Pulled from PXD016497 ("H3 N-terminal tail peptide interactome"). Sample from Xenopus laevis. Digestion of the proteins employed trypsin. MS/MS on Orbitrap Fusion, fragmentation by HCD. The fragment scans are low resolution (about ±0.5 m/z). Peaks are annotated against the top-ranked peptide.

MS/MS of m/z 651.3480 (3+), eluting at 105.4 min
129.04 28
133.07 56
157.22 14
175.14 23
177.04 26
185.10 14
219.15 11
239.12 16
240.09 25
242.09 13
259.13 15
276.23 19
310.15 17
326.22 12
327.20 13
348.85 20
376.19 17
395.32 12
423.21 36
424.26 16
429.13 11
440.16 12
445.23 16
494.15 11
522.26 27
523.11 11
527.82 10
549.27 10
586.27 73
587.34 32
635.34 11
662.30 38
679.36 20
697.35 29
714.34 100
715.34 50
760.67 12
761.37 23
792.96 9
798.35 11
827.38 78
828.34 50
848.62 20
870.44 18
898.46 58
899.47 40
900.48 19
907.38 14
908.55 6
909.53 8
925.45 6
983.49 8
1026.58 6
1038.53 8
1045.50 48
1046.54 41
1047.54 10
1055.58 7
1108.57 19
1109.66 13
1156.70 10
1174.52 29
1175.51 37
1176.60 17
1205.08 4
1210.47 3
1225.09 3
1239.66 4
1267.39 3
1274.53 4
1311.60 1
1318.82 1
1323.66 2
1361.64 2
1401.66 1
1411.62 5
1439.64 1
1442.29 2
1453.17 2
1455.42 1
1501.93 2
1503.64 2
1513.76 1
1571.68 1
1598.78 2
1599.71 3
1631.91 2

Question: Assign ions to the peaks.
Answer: {"y1 +R": 175.14, "y2 +T": 276.23, "y3 +F": 423.21, "y4 +Y": 586.27, "y5 +Q": 714.34, "y6 +I": 827.38, "y7 +A": 898.46, "y8 +F": 1045.50, "y9 +E": 1174.52, "y13": 1598.78, "y14(2+) +P": 848.62, "b2(2+) +QK": 129.04, "b6": 679.36, "b8 +VE": 907.38, "b9(2+) +F": 527.82, "y2-17": 259.13, "y5-17": 697.35, "b2-18": 239.12, "b2-17": 240.09, "b5-17": 549.27, "b6-17": 662.30, "b7-17": 761.37, "b8-18(2+)": 445.23, "b10-17": 1108.57, "a3": 326.22, "a9": 1026.58, "y4 13C": 587.34, "y5 13C": 715.34, "y6 13C": 828.34, "y7 13C": 899.47, "b8 13C": 908.55, "b10-17 13C": 1109.66}

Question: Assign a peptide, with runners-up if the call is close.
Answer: QKPPDLVEFAIQYFTR
Assignment confidence: almost certain, 99%

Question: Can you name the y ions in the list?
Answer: y1, y2, y3, y4, y5, y6, y7, y8, y9, y13 and y14.

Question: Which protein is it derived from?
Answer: cAMP-dependent protein kinase type II-alpha regulatory subunit (XELAEV_18025923mg, A0A974D396), residues 23 to 38; number of other genes with the same peptide: 1.

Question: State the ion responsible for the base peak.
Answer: m/z 714.34 is identified as y5, representing the last 5 residues (QYFTR), charge 1+.